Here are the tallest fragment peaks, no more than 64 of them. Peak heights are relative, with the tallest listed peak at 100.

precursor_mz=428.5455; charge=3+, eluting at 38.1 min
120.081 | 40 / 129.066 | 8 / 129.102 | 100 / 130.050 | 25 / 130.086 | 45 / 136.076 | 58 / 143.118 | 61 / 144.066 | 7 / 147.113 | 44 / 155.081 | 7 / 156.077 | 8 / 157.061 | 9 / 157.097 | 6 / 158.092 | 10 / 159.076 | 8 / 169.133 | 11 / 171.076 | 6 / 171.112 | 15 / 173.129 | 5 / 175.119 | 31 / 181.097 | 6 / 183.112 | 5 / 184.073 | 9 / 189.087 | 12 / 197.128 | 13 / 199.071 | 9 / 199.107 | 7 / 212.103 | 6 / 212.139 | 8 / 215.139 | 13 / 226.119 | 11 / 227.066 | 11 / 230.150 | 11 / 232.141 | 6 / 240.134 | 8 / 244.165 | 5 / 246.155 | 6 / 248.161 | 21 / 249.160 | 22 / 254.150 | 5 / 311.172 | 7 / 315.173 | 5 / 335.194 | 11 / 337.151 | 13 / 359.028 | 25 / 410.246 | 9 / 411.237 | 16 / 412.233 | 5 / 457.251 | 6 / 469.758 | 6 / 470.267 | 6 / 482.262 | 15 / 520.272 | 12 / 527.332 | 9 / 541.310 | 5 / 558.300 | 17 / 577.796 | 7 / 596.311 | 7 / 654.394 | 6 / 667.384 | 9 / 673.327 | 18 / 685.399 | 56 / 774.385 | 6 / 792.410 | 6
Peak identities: 120.081 [imm F]; 129.102 [y1-H2O]; 130.050 [b1]; 130.086 [y1-NH3]; 147.113 [y1]; 227.066 [b2-H2O]; 230.150 [y2-H2O]; 248.161 [y2]; 335.194 [y3]; 457.251 [internal-GRKD]; 469.758 [y8^2+]; 482.262 [y4]; 577.796 [y10^2+]
Sequence: [Acetyl]-SDTGRKDFSTK [near certain, 99%]
Calculated mass: 1282.6153 Da
Error: -0.5 ppm
Share of listed intensity explained: 35%
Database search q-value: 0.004

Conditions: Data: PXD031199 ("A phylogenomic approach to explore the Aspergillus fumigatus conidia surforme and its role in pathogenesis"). Sample details: material: conidial surface peptides (trypsin shaving); medium: potato dextrose agar. Enzyme: trypsin. Mass spectrometer used: Q Exactive HF.